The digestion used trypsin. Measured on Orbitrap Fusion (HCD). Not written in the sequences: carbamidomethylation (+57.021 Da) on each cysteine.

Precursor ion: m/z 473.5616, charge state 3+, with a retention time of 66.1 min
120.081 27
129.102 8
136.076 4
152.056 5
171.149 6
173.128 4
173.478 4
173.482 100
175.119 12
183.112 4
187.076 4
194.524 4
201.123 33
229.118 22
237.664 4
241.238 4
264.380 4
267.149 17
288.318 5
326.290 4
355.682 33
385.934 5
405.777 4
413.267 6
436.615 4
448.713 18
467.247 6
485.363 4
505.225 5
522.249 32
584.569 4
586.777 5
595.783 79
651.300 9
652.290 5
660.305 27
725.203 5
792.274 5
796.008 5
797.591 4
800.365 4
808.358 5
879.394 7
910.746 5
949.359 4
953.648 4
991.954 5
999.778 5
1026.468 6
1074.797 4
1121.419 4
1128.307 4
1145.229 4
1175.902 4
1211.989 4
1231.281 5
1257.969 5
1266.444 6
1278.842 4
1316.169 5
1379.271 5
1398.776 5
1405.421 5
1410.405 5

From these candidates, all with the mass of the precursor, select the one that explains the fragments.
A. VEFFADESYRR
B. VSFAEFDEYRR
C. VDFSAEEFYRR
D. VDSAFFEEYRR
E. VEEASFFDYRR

Candidate A, VEFFADESYRR. How many b and y ions match? 7 for A, 2 for B, 2 for C, 2 for D and 4 for E.

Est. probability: 0.99
Assigned peaks:
* 120.081 = imm F
* 136.076 = imm Y
* 175.119 = y(1)
* 201.123 = a(2)
* 229.118 = b(2)
* 355.682 = y(5) 2+
* 448.713 = y(7) 2+
* 522.249 = y(8) 2+
* 586.777 = y(9)-H2O 2+
* 595.783 = y(9) 2+
* 651.300 = y(10)-H2O 2+
* 660.305 = y(10) 2+
* 808.358 = y(6)-NH3
* 879.394 = y(7)-NH3
* 1026.468 = y(8)-NH3